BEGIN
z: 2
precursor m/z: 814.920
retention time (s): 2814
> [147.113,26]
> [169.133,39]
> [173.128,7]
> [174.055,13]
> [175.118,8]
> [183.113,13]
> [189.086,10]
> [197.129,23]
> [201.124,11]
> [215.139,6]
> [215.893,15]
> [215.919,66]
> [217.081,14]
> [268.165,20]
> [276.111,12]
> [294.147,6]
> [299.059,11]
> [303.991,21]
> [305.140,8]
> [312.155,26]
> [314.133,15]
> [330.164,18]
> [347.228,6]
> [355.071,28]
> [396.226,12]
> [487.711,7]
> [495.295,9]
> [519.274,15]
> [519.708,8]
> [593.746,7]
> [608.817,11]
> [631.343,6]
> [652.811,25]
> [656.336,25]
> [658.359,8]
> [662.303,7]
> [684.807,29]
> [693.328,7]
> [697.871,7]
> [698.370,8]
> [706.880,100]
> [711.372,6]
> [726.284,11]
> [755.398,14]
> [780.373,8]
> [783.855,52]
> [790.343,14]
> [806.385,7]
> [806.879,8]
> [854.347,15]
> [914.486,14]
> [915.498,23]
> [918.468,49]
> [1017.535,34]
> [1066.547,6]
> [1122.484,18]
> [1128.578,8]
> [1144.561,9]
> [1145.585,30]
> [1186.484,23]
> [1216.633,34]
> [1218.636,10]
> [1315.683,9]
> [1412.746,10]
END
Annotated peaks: 147.113 [y1]; 347.228 [y3]; 519.274 [y5]; 656.336 [y6]; 755.398 [y7]; 918.468 [y8]; 1017.535 [y9]; 1145.585 [y10]; 1216.633 [y11]; 608.817 [y11²⁺]; 1315.683 [y12]; 658.359 [y12²⁺]; 1412.746 [y13]; 706.880 [y13²⁺]; 217.081 [b2]; 314.133 [b3]; 711.372 [b7]; 1128.578 [y10-NH3]; 697.871 [y13-H2O²⁺]; 698.370 [y13-NH3²⁺]; 189.086 [a2]; 268.165 [int. PVA]; 396.226 [int. PVAQ]; 495.295 [int. PVAQV]
Assignment: SEPVAQVYVHGDSLK
Posterior probability: 0.99
Modifications: none
Molecular formula: C72H113N19O24
Share of listed intensity explained: 43%
Organism: Bos taurus
Precursor neutral mass: 1627.825 Da
Stretches of unproven order: S1-E2, G11-D12, S13-L14

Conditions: The sample was sourced from Bos taurus. Recorded for this sample: material: testes parenchyma. Enzyme: trypsin. Instrument used: Q Exactive. Fragmentation used: HCD.